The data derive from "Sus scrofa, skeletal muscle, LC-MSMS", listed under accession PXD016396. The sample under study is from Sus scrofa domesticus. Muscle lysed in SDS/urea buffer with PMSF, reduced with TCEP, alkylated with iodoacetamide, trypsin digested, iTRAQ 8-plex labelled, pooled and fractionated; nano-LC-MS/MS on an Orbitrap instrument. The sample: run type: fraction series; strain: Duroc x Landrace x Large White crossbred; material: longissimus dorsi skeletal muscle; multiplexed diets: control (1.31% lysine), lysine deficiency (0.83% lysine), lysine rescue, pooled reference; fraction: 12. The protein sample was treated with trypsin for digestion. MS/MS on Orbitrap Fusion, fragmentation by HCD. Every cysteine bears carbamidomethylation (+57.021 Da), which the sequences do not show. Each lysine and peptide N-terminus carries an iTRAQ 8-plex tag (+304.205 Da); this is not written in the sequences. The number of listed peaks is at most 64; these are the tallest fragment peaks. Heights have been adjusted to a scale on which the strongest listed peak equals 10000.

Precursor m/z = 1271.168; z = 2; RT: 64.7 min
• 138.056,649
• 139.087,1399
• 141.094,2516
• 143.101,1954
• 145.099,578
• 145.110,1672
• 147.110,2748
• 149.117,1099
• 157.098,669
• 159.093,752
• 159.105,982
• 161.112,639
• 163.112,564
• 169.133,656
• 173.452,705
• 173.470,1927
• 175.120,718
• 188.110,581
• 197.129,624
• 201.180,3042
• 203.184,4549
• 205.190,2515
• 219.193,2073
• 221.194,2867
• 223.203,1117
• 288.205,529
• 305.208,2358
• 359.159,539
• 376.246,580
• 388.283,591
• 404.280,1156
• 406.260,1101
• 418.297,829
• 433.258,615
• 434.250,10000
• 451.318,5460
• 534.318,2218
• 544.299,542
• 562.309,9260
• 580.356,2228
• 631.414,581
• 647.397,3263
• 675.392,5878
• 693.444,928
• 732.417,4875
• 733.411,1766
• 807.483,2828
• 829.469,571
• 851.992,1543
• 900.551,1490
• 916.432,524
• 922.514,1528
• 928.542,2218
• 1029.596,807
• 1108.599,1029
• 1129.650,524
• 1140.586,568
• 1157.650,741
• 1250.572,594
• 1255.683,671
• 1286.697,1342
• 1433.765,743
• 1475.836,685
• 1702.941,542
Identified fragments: {"b1": 434.250, "b2": 562.309, "b3": 675.392, "y1": 451.318, "b4": 732.417, "a3": 647.397, "y4": 807.483, "y2": 580.356, "a2": 534.318, "b6": 928.542, "y5": 922.514, "a6": 900.551, "b9": 1286.697, "a1": 406.260, "y6": 1108.599, "y3": 693.444, "b7": 1029.596, "Imm-W": 159.093, "b10": 1433.765, "b8": 1157.650, "y7": 1255.683, "internal PV-CO": 169.133, "internal PV": 197.129, "b5": 829.469, "b2-H2O": 544.299, "a8": 1129.650}
Assignment: EQLGPVTQEFWDNLEK, almost certain, 99%
PTMs: only the fixed ones
Monoisotopic mass: 2540.3372 Da
Bonds covered: 15 of 15
Residues the ladder does not order: none